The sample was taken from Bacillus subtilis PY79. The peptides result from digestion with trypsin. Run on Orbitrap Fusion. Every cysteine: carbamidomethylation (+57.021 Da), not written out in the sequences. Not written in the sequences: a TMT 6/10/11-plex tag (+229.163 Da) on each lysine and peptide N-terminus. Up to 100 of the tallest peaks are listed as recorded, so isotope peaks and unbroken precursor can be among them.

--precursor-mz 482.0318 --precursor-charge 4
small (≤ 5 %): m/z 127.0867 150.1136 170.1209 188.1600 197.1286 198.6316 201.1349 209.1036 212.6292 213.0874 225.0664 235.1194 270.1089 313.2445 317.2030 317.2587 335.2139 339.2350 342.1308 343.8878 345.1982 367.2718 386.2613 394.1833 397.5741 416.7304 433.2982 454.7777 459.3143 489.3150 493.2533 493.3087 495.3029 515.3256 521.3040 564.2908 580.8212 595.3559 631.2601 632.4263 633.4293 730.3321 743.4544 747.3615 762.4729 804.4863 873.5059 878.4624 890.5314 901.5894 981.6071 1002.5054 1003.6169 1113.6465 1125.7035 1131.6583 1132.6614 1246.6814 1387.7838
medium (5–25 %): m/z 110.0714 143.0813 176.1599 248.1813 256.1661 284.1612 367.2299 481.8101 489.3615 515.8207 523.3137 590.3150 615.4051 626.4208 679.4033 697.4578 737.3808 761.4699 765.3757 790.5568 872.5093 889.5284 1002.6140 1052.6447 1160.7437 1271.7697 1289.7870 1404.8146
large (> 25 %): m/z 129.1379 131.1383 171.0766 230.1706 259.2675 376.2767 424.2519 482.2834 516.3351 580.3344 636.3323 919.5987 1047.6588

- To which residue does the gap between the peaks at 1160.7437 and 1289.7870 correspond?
  The gap comes to 129.0433. The residue that fits is glutamate (E), residue mass 129.0426.

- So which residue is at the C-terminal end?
  K (lysine).

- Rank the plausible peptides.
  HGPN(deam)ELQEGKK
Assignment confidence: 99%

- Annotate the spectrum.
  110.0714 imm. H
129.1379 reporter
131.1383 reporter
212.6292 b2++
230.1706 tag ion
270.1089 internal-GPN(deam)
339.2350 a1
342.1308 internal-PN(deam)E
367.2299 b1
367.2718 y2++
376.2767 y1
424.2519 b2
493.3087 a3
515.3256 y5-H2O++
515.8207 y5-NH3++
521.3040 b3
636.3323 b4
737.3808 a5
747.3615 b5-H2O
765.3757 b5
790.5568 y3
878.4624 b6
901.5894 y4-H2O
919.5987 y4
1047.6588 y5
1160.7437 y6
1271.7697 y7-H2O
1289.7870 y7
1387.7838 y8-NH3
1404.8146 y8

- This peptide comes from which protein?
  Calcium-transporting ATPase (yloB, O34431), residues 35 to 45.

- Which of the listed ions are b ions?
  b1, b2, b3, b4, b5 and b6.

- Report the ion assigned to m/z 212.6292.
  The m/z 212.6292 peak is b2++, meaning the first 2 residues (HG), charge 2+.